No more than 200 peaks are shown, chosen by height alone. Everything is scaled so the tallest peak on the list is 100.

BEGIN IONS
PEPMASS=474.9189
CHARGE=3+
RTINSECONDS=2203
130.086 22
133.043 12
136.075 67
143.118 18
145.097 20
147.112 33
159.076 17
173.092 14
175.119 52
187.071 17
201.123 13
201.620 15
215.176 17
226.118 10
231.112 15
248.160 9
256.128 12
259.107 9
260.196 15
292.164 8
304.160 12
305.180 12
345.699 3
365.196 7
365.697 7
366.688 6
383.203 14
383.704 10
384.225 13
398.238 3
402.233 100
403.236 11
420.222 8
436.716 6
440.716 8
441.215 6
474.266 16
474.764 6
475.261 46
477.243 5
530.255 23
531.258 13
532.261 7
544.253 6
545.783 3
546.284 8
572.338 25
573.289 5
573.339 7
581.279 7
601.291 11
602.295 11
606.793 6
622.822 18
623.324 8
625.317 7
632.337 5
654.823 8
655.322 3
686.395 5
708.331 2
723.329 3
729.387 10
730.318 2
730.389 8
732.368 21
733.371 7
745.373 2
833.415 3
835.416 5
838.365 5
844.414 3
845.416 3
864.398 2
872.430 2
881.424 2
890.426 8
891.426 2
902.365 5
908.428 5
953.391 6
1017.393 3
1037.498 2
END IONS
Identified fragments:
y1-NH3	130.09
Imm-C(cam)	133.04
Imm-Y	136.08
y1	147.11
int. GT	159.08
y4²⁺	201.62
y2	248.16
int. PGT	256.13
b2	292.16
y3	305.18
y7²⁺	366.69
y4-H2O	384.23
y4	402.23
y4 M+1	403.24
b3	420.22
y9-H2O²⁺	436.72
y6	572.34
y6 M+1	573.34
y7	732.37
y7 M+1	733.37
y8	833.42
y9-H2O	872.43
b8	908.43
Peptide candidates:
  YKQIGTC(+57.02)GLPGTK	secure
Elemental formula: C62H103N17O19S
Calculated monoisotopic mass: 1421.7337 Da
Error: +0.8 ppm
Explained intensity: 43%
Cleavages seen: 10 of 12
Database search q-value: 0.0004
Precursor neutral mass: 1421.735 Da
Stretches of unproven order: Y1-K2, I4-G5

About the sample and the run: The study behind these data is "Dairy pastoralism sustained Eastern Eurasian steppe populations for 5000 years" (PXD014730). Sample conditions: organism: Homo sapiens (ancient); material: dental calculus; extract: demineralized, SP3 protein extraction. Proteolysis: trypsin. The instrument in this experiment was Q Exactive.